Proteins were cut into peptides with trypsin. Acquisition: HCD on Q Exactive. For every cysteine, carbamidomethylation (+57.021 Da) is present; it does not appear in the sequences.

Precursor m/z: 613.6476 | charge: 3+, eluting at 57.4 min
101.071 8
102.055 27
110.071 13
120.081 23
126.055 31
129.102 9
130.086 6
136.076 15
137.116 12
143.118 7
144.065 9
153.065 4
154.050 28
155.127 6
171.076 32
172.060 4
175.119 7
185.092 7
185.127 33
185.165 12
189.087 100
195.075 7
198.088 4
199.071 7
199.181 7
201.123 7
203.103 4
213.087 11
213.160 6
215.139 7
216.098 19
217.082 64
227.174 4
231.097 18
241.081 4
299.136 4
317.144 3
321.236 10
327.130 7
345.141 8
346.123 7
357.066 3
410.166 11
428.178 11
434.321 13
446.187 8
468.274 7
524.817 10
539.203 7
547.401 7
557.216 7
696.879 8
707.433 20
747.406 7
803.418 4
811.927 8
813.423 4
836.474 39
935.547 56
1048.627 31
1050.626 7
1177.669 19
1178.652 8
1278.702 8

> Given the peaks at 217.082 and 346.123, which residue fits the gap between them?
Subtraction gives 129.041, which matches the residue mass of glutamate (E) (129.043).

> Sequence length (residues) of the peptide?
It has 15 residues.

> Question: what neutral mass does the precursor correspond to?
Mass (neutral) 1837.921 Da, computed as (m/z − 1.00728) × 3.

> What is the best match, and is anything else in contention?
#1 SEETNTEIVECILK[Label:13C(6)15N(2)]R[Label:13C(6)15N(4)] (confidence 0.99)

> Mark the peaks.
102.06 (imm. E), 185.13 (y(1)), 185.17 (internal-IV-CO), 189.09 (a(2)), 198.09 (internal-TN-H2O), 199.07 (b(2)-H2O), 199.18 (internal-IL-CO), 203.10 (internal-ET-CO), 213.09 (internal-ET-H2O), 213.16 (internal-IV), 216.10 (internal-TN), 217.08 (b(2)), 227.17 (internal-IL), 231.10 (internal-ET), 299.14 (internal-TNT-H2O), 317.14 (internal-TNT), 321.24 (y(2)), 327.13 (internal-ETN-H2O), 345.14 (internal-ETN), 346.12 (b(3)), 434.32 (y(3)), 446.19 (internal-ETNT), 468.27 (y(7)++), 524.82 (y(8)++), 547.40 (y(4)), 696.88 (y(11)++), 707.43 (y(5)), 747.41 (y(12)++), 803.42 (y(13)-NH3++), 811.93 (y(13)++), 836.47 (y(6)), 935.55 (y(7)), 1048.63 (y(8)), 1177.67 (y(9))

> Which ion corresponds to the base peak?
mz=189.087; ion=a(2); description=the first 2 residues (SE), charge 1+, minus CO